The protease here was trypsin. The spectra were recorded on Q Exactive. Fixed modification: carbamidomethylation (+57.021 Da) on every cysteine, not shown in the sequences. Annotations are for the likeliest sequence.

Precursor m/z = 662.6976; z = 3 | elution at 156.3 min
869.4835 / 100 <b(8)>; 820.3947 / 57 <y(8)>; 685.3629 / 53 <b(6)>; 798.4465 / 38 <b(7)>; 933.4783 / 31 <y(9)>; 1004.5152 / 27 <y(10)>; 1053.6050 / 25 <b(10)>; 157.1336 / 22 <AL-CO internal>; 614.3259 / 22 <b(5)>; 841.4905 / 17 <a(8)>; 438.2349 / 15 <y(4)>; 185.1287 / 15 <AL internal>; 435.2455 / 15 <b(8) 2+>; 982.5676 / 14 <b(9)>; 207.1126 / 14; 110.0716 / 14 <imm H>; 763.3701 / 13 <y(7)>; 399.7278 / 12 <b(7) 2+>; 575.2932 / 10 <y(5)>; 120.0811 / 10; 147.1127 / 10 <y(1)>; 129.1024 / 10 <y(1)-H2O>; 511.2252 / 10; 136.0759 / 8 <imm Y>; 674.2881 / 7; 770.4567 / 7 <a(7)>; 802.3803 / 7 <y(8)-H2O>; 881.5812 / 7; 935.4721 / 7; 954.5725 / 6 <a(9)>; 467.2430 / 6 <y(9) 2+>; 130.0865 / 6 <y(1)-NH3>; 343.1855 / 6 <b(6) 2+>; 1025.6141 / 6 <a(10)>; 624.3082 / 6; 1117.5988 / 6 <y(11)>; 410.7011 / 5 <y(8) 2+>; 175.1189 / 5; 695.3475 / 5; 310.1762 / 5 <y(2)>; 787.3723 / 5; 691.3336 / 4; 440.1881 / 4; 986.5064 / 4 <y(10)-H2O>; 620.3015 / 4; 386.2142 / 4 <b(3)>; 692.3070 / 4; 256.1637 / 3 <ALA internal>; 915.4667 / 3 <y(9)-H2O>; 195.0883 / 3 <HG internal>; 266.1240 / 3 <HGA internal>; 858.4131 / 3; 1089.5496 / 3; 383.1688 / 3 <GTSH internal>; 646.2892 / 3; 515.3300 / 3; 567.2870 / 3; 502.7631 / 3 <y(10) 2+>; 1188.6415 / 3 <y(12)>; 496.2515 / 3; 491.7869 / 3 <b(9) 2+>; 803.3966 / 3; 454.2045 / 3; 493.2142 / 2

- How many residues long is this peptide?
  19 residues.

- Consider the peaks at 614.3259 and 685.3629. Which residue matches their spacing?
  Here the gap is 71.0370, a match for alanine (A) with its residue mass of 71.0371.

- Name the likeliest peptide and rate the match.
  RTQLDALAIAIGTSHGAYK
Posterior probability: 0.99